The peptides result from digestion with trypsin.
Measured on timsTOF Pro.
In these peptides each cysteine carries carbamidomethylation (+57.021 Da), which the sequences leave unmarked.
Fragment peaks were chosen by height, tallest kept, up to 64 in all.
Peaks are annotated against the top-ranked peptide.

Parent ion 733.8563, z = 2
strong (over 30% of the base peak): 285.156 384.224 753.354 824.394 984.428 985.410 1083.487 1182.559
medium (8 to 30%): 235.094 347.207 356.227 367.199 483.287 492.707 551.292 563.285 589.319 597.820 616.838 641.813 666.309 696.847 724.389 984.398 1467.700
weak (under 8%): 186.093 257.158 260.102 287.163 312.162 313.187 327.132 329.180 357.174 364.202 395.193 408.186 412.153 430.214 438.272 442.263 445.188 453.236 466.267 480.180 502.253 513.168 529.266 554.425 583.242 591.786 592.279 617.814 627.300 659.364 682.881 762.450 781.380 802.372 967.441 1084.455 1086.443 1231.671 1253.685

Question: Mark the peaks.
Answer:
ion	m/z
y3 +ATR	347.21
y5 +GF	551.29
y6 +D	666.31
y7 +S	753.35
y8 +A	824.39
y9 +C	984.43
y9^2+	492.71
y10 +V	1083.49
y11 +V	1182.56
y11^2+	591.79
b3 +ANV	285.16
b4 +V	384.22
b5 +V	483.29
b4-NH3	367.20
b5-NH3	466.27
a3	257.16
a4	356.23
internal NVV	313.19
internal VVCA	430.21

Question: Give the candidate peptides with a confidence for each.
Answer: ANVVVCASDGFATR
Conf.: firm, 99%

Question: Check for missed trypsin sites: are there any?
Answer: Zero.

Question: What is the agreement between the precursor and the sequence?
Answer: The m/z should be 733.8565 in theory, so the error is -0.2 ppm.

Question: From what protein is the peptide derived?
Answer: Hydroxymethylglutaryl-CoA lyase (CCNA_00500, A0A0H3C5J6), residues 96 to 109.